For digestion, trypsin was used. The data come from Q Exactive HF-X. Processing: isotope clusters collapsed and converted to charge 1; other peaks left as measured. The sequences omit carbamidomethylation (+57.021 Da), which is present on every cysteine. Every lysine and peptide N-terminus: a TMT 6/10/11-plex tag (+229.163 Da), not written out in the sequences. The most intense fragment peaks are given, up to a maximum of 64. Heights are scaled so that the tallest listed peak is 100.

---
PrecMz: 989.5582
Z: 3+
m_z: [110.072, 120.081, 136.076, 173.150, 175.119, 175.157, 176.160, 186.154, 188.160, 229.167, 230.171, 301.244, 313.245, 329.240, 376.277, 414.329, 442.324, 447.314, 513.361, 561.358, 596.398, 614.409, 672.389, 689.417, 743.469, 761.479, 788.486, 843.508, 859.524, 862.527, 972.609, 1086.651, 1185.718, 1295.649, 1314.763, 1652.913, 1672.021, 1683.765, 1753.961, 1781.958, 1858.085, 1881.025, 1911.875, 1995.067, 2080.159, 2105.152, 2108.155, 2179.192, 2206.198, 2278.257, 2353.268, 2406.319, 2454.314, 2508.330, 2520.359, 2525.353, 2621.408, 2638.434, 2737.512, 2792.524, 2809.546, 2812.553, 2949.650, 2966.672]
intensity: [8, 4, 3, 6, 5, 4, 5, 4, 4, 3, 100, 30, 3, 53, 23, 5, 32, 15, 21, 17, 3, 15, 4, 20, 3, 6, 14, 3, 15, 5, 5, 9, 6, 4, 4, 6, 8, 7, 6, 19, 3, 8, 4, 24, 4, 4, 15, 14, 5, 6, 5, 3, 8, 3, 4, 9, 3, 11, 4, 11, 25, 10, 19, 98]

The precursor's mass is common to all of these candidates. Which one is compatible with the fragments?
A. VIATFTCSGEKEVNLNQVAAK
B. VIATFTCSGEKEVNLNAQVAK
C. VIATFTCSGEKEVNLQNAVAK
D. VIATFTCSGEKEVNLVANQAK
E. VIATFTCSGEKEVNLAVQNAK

Answer: E
Tally of matched b and y ions: 28 for A, 28 for B, 28 for C, 30 for D and 34 for E.

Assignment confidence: 0.99
Marked peaks:
120.081,imm F
230.171,tag ion
301.244,a1+
329.240,b1+
376.277,y1+
414.329,a2+
442.324,b2+
447.314,y2+
513.361,b3+
561.358,y3+
596.398,b4-H2O+
614.409,b4+
672.389,y4-NH3+
689.417,y4+
743.469,b5-H2O+
761.479,b5+
788.486,y5+
859.524,y6+
862.527,b6+
972.609,y7+
1086.651,y8+
1185.718,y9+
1295.649,b10+
1314.763,y10+
1652.913,b11+
1672.021,y11+
1753.961,a12+
1781.958,b12+
1858.085,y13+
1881.025,b13+
1995.067,b14+
2080.159,a15+
2105.152,y15+
2108.155,b15+
2179.192,b16+
2206.198,y16+
2278.257,b17+
2353.268,y17+
2406.319,b18+
2454.314,y18+
2508.330,y19-NH3+
2520.359,b19+
2525.353,y19+
2621.408,y20-NH3+
2638.434,y20+
2966.672,precursor+